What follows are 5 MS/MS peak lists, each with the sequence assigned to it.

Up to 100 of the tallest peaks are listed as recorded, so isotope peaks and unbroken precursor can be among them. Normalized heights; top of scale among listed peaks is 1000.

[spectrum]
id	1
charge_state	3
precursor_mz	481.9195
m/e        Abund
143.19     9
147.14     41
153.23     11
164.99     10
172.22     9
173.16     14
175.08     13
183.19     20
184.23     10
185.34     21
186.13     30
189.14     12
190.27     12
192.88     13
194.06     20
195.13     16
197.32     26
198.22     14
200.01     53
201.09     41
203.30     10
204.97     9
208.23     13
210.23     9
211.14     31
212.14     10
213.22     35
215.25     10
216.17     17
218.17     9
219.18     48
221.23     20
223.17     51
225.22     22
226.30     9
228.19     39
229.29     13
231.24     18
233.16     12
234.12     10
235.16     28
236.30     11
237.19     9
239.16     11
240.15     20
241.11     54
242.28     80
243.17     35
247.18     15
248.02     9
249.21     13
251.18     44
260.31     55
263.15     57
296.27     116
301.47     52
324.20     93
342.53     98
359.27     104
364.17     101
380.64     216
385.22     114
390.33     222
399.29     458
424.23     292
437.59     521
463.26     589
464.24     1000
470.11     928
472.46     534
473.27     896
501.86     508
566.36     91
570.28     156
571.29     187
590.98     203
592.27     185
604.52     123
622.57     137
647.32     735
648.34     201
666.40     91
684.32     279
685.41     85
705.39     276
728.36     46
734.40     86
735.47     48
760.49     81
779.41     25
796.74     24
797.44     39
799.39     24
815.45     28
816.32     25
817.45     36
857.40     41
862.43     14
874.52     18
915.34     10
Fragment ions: 147.14 [y1], 260.31 [y2], 647.32 [y6], 324.20 [y6++], 760.49 [y7], 380.64 [y7++], 437.59 [y8++], 473.27 [y9++], 501.86 [y10++], 622.57 [y12++], 570.28 [b6], 684.32 [b7], 342.53 [b7++], 797.44 [b8], 399.29 [b8++], 296.27 [b3-H2O], 424.23 [b4-H2O], 666.40 [b7-H2O], 779.41 [b8-H2O], 390.33 [b8-H2O++], 648.34 [y6 iso1], 685.41 [b7 iso1]
Match: EALQGANLN[Deamidated]GSQIK - good, 85% / EALQGANLNGSQ[Deamidated]IK - speculative, 10%
PTMs: deamidation on N9
Explained intensity: 47%

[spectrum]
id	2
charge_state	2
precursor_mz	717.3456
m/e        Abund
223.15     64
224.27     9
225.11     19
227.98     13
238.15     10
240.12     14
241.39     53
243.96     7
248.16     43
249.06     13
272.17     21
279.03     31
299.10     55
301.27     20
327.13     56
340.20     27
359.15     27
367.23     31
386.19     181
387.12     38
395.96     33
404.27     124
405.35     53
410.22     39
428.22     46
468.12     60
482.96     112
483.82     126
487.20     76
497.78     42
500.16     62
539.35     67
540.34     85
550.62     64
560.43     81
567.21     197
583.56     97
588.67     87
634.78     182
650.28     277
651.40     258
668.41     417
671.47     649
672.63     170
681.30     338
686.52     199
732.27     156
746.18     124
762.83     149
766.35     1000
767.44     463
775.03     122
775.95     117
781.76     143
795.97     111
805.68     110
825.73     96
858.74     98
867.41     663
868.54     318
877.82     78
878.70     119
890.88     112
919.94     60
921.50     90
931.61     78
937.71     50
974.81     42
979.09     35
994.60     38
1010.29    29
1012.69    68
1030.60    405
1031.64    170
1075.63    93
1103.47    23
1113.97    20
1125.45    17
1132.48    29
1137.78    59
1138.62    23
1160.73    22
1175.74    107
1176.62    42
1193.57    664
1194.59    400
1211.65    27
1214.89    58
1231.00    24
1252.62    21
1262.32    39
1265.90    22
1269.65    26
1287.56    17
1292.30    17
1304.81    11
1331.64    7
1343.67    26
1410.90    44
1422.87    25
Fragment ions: 248.16 [y2], 540.34 [y4], 766.35 [y6], 867.41 [y7], 1030.60 [y8], 1193.57 [y9], 404.27 [b3], 567.21 [b4], 668.41 [b5], 1287.56 [b10], 359.15 [y3-H2O], 223.15 [b2-H2O], 386.19 [b3-H2O], 650.28 [b5-H2O], 1269.65 [b10-H2O], 539.35 [a4], 387.12 [b3-H2O iso1], 767.44 [y6 iso1], 868.54 [y7 iso1], 1031.64 [y8 iso1], 1194.59 [y9 iso1]
Match: [Delta:H(2)C(2)]-LTYYTPEYETK - good, 85%
PTMs: an acetaldehyde adduct on the N-terminus
Explained intensity: 49%

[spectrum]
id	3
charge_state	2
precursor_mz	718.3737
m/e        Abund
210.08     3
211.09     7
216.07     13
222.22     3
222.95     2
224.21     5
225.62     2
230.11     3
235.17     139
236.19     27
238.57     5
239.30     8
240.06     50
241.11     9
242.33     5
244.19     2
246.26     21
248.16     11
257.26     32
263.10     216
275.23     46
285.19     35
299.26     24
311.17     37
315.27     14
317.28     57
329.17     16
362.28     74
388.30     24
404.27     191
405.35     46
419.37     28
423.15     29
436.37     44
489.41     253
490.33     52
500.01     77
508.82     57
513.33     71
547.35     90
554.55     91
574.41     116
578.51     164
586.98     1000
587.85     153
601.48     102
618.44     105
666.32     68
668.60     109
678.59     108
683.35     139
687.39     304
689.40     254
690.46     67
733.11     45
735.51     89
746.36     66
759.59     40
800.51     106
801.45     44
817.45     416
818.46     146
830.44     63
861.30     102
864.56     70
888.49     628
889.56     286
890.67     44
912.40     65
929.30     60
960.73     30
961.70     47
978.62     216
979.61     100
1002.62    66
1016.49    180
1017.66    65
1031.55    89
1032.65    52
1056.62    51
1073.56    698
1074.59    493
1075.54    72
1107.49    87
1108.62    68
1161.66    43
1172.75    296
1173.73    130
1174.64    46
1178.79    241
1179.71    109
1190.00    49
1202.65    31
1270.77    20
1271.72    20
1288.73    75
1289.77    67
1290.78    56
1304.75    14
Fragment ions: 246.26 [y2], 317.28 [y3], 404.27 [y4], 574.41 [y6], 689.40 [y7], 817.45 [y8], 888.49 [y9], 1016.49 [y10], 508.82 [y10++], 1073.56 [y11], 1172.75 [y12], 586.98 [y12++], 668.60 [y13++], 263.10 [b2], 362.28 [b3], 419.37 [b4], 547.35 [b5], 618.44 [b6], 746.36 [b7], 861.30 [b8], 1031.55 [b10], 1288.73 [b13], 299.26 [y3-H2O], 800.51 [y8-NH3], 1056.62 [y11-NH3], 1270.77 [b13-H2O], 1271.72 [b13-NH3], 235.17 [a2], 405.35 [y4 iso1], 690.46 [y7 iso1], 801.45 [y8-NH3 iso1], 818.46 [y8 iso1], 889.56 [y9 iso1], 1017.66 [y10 iso1], 1032.65 [b10 iso1], 1074.59 [y11 iso1], 1173.73 [y12 iso1], 1289.77 [b13 iso1]
Match: VYVGQAQDGISAVK with an M+1 precursor - good, 85%
PTMs: none
Explained intensity: 64%

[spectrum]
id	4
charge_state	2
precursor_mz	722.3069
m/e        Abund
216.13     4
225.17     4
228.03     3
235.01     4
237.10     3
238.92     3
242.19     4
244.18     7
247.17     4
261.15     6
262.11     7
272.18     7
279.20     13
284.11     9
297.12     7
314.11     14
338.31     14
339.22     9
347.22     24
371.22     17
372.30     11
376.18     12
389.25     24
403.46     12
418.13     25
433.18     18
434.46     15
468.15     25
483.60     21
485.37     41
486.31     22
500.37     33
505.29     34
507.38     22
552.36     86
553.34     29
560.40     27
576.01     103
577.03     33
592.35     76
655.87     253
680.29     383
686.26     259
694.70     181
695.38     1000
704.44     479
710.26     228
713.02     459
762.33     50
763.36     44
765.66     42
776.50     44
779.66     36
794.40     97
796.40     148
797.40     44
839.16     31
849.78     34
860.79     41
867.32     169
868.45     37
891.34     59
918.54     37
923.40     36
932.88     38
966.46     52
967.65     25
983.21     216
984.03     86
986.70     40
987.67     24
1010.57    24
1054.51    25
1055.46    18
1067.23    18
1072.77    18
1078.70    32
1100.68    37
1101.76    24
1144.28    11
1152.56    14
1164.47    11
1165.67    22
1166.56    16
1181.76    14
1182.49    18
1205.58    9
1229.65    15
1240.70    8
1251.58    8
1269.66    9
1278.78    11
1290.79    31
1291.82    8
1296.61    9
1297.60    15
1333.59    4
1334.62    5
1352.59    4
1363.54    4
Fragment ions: 389.25 [y3], 552.36 [y4], 794.40 [y6], 923.40 [y7], 1010.57 [y8], 762.33 [b7], 891.34 [b8], 1054.51 [b9], 776.50 [y6-H2O], 713.02 [prec-H2O++], 553.34 [y4 iso1], 1055.46 [b9 iso1]
Match: DSDDSEIEYQNK with an M+1 precursor - good, 90%
PTMs: none
Explained intensity: 16%

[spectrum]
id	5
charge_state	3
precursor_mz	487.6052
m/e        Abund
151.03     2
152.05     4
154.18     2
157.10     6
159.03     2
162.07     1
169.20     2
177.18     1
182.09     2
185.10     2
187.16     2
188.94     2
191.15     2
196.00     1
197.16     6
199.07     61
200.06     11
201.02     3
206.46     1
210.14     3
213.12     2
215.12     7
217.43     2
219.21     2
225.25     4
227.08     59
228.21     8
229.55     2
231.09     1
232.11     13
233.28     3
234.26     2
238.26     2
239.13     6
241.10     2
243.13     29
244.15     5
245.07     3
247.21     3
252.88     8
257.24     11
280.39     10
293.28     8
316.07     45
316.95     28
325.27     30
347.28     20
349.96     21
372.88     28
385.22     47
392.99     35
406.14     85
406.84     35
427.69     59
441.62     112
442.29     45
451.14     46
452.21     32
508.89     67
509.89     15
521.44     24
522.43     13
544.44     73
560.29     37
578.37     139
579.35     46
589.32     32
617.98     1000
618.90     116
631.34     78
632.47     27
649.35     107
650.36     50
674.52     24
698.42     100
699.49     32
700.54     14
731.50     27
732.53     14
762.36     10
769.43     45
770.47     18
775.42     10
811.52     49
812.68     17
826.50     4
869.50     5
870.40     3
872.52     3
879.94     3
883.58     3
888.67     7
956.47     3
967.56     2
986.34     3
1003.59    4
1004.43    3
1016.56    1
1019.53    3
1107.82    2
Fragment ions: 521.44 [y4], 578.37 [y5], 649.35 [y6], 325.27 [y6++], 243.13 [b2], 698.42 [b6], 349.96 [b6++], 811.52 [b7], 406.14 [b7++], 441.62 [b8++], 560.29 [y5-H2O], 631.34 [y6-H2O], 372.88 [y7-H2O++], 579.35 [y5 iso1], 632.47 [y6-H2O iso1], 650.36 [y6 iso1], 699.49 [b6 iso1], 812.68 [b7 iso1]
Match: IERGELLAGTLC[Carbamidomethyl]K with an M+1 precursor - firm, 99%
PTMs: carbamidomethylation on C12
Explained intensity: 31%

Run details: Derived from Arabidopsis thaliana. Peptides were produced with trypsin as the protease. Data were collected on LTQ Orbitrap Velos. Fragment m/z values are accurate only to about 0.5.